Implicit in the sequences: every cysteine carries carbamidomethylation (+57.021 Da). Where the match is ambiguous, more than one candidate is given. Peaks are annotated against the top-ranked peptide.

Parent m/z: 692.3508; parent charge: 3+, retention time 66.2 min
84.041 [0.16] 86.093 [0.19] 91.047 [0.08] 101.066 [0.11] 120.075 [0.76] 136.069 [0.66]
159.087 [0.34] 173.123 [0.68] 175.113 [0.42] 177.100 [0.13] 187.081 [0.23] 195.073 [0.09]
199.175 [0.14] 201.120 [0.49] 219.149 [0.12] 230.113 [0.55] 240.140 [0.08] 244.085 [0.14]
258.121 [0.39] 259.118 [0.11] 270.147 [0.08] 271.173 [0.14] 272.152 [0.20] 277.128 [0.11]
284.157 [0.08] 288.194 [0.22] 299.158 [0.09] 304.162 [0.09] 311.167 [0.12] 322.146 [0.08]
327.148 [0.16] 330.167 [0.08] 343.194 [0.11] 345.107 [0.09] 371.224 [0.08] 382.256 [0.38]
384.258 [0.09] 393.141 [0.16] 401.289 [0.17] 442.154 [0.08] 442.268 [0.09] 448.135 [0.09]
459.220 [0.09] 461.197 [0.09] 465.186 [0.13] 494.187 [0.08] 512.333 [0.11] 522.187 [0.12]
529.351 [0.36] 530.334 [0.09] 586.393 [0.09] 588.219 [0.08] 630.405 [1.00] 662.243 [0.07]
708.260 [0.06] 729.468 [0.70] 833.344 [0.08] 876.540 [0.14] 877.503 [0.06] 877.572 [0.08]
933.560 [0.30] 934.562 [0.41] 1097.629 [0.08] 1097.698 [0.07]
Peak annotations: y1 (175.113), y2 (288.194), y3 (401.289), y4 (529.351), y5 (630.405), y6 (729.468), y7 (876.540), y8 (933.560), b2 (201.120), b3 (272.152), y2-NH3 (271.173), y3-NH3 (384.258), y4-NH3 (512.333), b7-NH3 (833.344), a2 (173.123), int YDN (393.141), int VTQL (442.268), int WYD (465.186), int YDNE (522.187)
Ranked matches:
1. TVAWYDNEYGFVTQLIR, probability 99%
Mods: none
Formula: C97H139N23O28
Calculated monoisotopic mass: 2074.0160 Da
Precursor mass error: +7.0 ppm
Matched intensity: 43%
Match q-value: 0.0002
Measured neutral mass: 2074.031 Da
Order not shown by the fragments: T1-V2, W4-Y9

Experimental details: The proteins were cleaved with trypsin.